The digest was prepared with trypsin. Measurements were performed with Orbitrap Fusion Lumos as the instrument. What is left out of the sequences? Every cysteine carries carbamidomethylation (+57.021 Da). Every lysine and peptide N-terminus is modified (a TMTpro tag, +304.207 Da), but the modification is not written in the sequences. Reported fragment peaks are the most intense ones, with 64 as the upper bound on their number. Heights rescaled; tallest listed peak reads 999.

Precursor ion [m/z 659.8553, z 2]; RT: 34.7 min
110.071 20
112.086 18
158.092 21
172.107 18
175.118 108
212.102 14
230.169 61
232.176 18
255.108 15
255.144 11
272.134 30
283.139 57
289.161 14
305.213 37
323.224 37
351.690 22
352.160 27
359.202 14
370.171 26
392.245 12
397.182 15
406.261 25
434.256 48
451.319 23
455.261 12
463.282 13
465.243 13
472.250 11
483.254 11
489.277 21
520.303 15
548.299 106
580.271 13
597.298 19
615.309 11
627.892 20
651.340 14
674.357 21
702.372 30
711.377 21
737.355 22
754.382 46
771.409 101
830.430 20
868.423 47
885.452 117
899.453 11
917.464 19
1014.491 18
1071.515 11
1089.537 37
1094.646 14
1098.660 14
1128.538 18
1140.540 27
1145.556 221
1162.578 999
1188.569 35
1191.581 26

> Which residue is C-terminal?
R, that is, arginine.

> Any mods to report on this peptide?
The answer is no.

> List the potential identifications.
ENPGQSLNR
How sure: 99%

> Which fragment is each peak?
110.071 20 unassigned
112.086 18 immonium R-NH3
158.092 21 y1-NH3
172.107 18 unassigned
175.118 108 y1
212.102 14 unassigned
230.169 61 unassigned
232.176 18 unassigned
255.108 15 unassigned
255.144 11 unassigned
272.134 30 y2-NH3
283.139 57 internal PGQ
289.161 14 y2
305.213 37 intact tag
323.224 37 unassigned
351.690 22 unassigned
352.160 27 unassigned
359.202 14 unassigned
370.171 26 internal PGQS
392.245 12 unassigned
397.182 15 internal NPGQ
406.261 25 a1
434.256 48 b1
451.319 23 unassigned
455.261 12 unassigned
463.282 13 unassigned
465.243 13 unassigned
472.250 11 y4-NH3
483.254 11 internal PGQSL
489.277 21 y4
520.303 15 a2
548.299 106 b2
580.271 13 unassigned
597.298 19 internal PGQSLN
615.309 11 unassigned
627.892 20 unassigned
651.340 14 p-NH3^2
674.357 21 y6
702.372 30 b4
711.377 21 unassigned
737.355 22 unassigned
754.382 46 y7-NH3
771.409 101 y7
830.430 20 b5
868.423 47 y8-NH3
885.452 117 y8
899.453 11 b6-H2O
917.464 19 b6
1014.491 18 unassigned
1071.515 11 unassigned
1089.537 37 unassigned
1094.646 14 unassigned
1098.660 14 unassigned
1128.538 18 unassigned
1140.540 27 unassigned
1145.556 221 unassigned
1162.578 999 unassigned
1188.569 35 unassigned
1191.581 26 unassigned